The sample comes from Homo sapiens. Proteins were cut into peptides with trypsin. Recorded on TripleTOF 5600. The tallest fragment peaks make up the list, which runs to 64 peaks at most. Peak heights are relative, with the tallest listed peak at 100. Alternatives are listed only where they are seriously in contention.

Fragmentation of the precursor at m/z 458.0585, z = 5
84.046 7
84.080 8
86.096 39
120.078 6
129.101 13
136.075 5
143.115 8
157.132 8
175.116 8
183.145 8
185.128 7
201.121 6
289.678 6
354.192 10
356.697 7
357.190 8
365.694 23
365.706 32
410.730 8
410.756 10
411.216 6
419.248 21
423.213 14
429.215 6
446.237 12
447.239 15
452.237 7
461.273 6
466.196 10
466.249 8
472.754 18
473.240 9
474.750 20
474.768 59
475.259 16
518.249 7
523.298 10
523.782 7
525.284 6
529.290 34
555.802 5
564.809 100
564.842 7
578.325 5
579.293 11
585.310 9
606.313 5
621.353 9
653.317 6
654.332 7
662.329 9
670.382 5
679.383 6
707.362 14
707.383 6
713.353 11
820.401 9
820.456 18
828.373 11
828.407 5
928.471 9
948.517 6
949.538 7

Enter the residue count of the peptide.
Its length is 21 residues.

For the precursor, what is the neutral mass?
Neutral mass: 2285.256 Da; formula: (m/z − 1.00728) × 5.

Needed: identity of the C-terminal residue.
Arginine, R.

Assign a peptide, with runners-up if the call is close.
KLAAGHELQPLAIVDQRPSSR
Est. probability: 99%

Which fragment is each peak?
84.08: imm K-NH3
86.10: imm L/I
157.13: LA-CO internal
175.12: y1
185.13: LA internal
289.68: b6^2+
354.19: b7^2+
356.70: y6-H2O^2+
357.19: y6-NH3^2+
365.71: y6^2+
410.73: b8^2+
423.21: y7^2+
429.22: y4-NH3
446.24: y4
466.25: b9-NH3^2+
472.75: y8^2+
474.77: b9^2+
523.30: b10^2+
529.29: y9^2+
555.80: y10-H2O^2+
564.81: y10^2+
585.31: y5-NH3
621.35: y11^2+
679.38: a7
707.38: b7
820.46: b8
828.41: y7-NH3
948.52: b9

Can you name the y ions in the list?
y1, y4, y6, y7, y8, y9, y10 and y11.

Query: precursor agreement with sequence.
m/z calculated: 458.0594. Resulting error: -1.9 ppm.